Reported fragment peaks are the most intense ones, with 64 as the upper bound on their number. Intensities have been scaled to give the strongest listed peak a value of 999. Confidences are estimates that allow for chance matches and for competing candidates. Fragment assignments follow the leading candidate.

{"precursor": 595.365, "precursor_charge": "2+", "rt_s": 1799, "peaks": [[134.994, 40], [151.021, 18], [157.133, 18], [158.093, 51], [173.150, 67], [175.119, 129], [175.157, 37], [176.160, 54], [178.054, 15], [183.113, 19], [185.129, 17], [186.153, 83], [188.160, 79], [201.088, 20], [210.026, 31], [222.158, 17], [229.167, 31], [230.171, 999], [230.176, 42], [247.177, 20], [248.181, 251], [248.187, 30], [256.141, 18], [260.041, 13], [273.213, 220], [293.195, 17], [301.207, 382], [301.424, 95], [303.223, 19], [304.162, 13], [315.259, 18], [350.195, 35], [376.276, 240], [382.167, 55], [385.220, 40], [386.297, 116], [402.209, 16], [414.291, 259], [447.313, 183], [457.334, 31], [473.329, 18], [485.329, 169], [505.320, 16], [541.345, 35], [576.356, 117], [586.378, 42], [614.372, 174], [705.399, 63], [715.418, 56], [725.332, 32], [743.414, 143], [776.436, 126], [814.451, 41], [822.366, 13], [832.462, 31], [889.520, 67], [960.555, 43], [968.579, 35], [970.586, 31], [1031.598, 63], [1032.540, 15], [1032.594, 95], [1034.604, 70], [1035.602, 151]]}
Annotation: 376.28 y1; 447.31 y2; 576.36 y3; 705.40 y4; 776.44 y5; 889.52 y6; 301.21 b1; 414.29 b2; 485.33 b3; 614.37 b4; 743.41 b5; 814.45 b6; 273.21 a1; 386.30 a2; 457.33 a3; 586.38 a4; 715.42 a5; 157.13 int. LA-CO; 185.13 int. LA; 201.09 int. AE; 230.17 cleaved tag
What it could be:
  (tmt)-ALAEEAK(tmt) [99%]
Molecular formula: C47[13C]8H94N10[15N]2O16 | Calculated mass: 1188.7120 Da | Share of listed intensity explained: 63% | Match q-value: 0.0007 | Protein match: Plectin (Plec, Q9QXS1) | Protein's organism: Mus musculus | Neutral mass: 1188.715 Da | Order not fixed by the main ion series: none

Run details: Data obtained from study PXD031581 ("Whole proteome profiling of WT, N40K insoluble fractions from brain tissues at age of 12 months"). The specimen is from Mus musculus. Experimental condition: run type: fraction series; material: hippocampus; time: 12 months of age; extract: RIPA-insoluble fraction (8 M urea, 2% SDS); tmt mix: wild type and N40K transgenic; fraction: 35. The digesting enzyme was trypsin. Measured on Q Exactive HF (HCD).